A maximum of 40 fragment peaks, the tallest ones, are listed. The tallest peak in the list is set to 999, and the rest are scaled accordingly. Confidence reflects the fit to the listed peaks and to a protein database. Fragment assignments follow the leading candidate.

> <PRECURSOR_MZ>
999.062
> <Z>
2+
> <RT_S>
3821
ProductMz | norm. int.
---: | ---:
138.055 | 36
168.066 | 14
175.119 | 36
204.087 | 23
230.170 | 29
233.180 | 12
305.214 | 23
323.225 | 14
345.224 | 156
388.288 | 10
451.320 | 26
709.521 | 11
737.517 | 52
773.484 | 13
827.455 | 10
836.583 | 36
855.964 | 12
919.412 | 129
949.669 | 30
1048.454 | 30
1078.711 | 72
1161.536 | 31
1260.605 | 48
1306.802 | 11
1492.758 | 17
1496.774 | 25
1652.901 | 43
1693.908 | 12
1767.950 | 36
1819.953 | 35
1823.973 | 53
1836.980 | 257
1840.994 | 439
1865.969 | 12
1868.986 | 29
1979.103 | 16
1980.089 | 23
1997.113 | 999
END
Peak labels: 175.119 -> y1, 345.224 -> y3, 919.412 -> y8, 1048.454 -> y9, 1161.536 -> y10, 1260.605 -> y11, 737.517 -> b1, 836.583 -> b2, 949.669 -> b3, 1078.711 -> b4, 1306.802 -> b6, 1652.901 -> b9, 709.521 -> a1, 1997.113 -> precursor, 305.214 -> cleaved tag
Peptide candidates:
  [TMTpro]-K[TMTpro]VIEPMAC[Carbamidomethyl]DGLR, probability 0.99
PTMs: a TMTpro tag on the N-terminus, a TMTpro tag on K1 and carbamidomethylation on C8 | Intensity explained: 60% | Bond coverage: 7 of 11 | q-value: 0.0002 | Source protein: Plasma membrane calcium-transporting ATPase 2 (Atp2b2, P11506) | Organism: Rattus norvegicus | Precursor neutral mass: 1996.109 Da

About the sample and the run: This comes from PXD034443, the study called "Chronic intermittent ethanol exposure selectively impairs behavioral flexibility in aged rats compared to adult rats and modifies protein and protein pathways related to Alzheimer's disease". Organism of origin: Rattus norvegicus. Recorded for this sample: material: hippocampus; time: young adult (8 weeks old at start); tmt mix: ethanol gavage and water gavage rats; fraction: 8. The proteins were cleaved with trypsin. Instrument = Q Exactive HF.